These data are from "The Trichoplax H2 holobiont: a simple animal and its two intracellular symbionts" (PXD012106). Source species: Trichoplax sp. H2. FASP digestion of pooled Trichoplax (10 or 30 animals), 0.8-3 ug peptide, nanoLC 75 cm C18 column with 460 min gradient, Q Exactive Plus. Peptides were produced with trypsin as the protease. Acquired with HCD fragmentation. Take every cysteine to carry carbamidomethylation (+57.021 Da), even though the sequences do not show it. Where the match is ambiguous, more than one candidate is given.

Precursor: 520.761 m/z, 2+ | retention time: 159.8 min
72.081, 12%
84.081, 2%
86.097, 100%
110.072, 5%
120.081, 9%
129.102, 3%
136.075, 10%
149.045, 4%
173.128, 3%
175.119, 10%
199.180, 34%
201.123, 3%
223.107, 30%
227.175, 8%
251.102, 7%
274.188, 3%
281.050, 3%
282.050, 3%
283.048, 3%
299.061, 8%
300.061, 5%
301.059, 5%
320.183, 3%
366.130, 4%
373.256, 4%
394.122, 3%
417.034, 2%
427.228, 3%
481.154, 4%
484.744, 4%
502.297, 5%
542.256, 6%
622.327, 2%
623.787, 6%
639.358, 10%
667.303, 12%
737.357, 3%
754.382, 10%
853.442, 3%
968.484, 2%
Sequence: VGFDSNFVR (strong, 90%)
Modified residues: none; Elemental formula: C47H69N13O14; Calculated mass: 1039.5087 Da; Matched intensity: 12%; Cleavages seen: 4 of 8; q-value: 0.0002; Neutral mass: 1039.507 Da; Residues the ladder does not order: V1-F3, S5-F7
Fragment annotation: immonium V (72.08), immonium F (120.08), a2 (129.10), y1 (175.12), y2 (274.19), y5 (622.33), y6 (737.36)
Further peaks fit a co-eluting peptide: ILSYDDVDHEVVR [z=3] - b2 (227.18), y3 (373.26), y4 (502.30), y5 (639.36), y6 (754.38), y8 (968.48)